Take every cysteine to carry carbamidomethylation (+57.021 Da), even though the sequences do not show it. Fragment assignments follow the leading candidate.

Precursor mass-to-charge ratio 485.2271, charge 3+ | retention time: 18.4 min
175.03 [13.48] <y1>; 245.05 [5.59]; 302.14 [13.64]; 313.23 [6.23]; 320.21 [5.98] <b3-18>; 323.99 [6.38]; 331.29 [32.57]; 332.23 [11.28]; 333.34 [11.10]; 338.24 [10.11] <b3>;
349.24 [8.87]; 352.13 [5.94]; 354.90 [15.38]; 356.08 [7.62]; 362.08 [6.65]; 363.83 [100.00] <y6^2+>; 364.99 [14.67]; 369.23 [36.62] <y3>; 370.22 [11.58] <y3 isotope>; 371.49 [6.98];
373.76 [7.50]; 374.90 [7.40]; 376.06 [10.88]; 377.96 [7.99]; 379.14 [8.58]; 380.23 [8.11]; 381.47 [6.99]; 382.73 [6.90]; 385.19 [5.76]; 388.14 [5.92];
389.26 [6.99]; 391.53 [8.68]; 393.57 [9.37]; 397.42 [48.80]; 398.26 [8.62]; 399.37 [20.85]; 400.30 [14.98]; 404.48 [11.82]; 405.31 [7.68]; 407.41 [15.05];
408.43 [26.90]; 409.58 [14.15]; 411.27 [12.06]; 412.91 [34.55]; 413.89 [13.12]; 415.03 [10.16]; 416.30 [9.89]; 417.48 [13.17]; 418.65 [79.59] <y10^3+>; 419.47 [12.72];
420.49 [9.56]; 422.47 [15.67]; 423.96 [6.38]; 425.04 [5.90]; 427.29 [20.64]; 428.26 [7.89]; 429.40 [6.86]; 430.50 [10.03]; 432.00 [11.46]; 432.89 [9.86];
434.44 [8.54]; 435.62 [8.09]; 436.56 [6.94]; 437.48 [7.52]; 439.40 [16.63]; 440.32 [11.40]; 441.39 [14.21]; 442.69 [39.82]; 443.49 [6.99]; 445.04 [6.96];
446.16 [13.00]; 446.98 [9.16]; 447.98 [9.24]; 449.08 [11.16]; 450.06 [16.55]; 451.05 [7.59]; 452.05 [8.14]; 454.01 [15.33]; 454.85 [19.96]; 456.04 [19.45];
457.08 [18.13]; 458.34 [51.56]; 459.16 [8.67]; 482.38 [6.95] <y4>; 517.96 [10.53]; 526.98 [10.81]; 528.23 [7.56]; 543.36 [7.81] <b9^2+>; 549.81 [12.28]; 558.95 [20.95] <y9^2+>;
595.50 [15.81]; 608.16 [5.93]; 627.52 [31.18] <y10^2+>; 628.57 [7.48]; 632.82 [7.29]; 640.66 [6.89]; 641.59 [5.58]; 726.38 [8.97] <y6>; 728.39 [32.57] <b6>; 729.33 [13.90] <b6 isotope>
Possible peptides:
* SLHEM[+15.9949]NPM[+15.9949]LGHR (99%)
Modifications: oxidation on M5 and oxidation on M8; Chemical formula: C59H96N20O19S2; Monoisotopic mass: 1452.6602 Da; Precursor mass error: -0.5 ppm; From protein: pyruvate, phosphate dikinase (TCDM_00696, V5BBD4); Protein positions: 680-691; Organism: Trypanosoma cruzi; Residues the ladder does not order: S1-L2, E4-N6, P7-M8, G10-H11

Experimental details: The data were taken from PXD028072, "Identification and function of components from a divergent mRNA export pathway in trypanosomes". The sample was sourced from Trypanosoma cruzi Dm28c. Sample conditions: strain: Dm28c; genotype: wild type. For digestion, trypsin was used. Acquisition was done on LTQ Orbitrap XL ETD. Fragment masses are of low resolution, good to about 0.5 m/z.